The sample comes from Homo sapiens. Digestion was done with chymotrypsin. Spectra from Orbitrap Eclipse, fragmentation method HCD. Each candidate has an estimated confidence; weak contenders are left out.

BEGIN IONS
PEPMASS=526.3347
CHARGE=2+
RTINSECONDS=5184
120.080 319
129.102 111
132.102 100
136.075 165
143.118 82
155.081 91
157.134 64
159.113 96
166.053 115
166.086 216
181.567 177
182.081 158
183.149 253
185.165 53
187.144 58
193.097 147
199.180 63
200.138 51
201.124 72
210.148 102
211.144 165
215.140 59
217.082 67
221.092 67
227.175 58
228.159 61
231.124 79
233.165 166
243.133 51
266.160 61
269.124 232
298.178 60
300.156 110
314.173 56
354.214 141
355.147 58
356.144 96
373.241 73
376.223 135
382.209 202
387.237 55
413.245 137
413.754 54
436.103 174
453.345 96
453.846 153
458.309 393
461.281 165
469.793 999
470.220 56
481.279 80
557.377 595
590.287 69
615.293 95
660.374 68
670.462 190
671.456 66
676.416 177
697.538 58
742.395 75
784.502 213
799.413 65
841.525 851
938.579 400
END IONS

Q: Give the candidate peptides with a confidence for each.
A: LPGNLVGIRL
How sure: 0.99
Other candidates: none found

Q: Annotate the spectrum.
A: 132.10 -> y1, 458.31 -> y4, 557.38 -> y5, 670.46 -> y6, 784.50 -> y7, 841.53 -> y8, 938.58 -> y9, 469.79 -> y9(2+), 211.14 -> b2, 382.21 -> b4, 461.28 -> y9-NH3(2+), 183.15 -> a2, 354.21 -> a4, 155.08 -> internal-PG, 269.12 -> internal-PGN, 481.28 -> internal-PGNLV

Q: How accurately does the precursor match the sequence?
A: The error is -0.1 ppm relative to the theoretical m/z of 526.3348.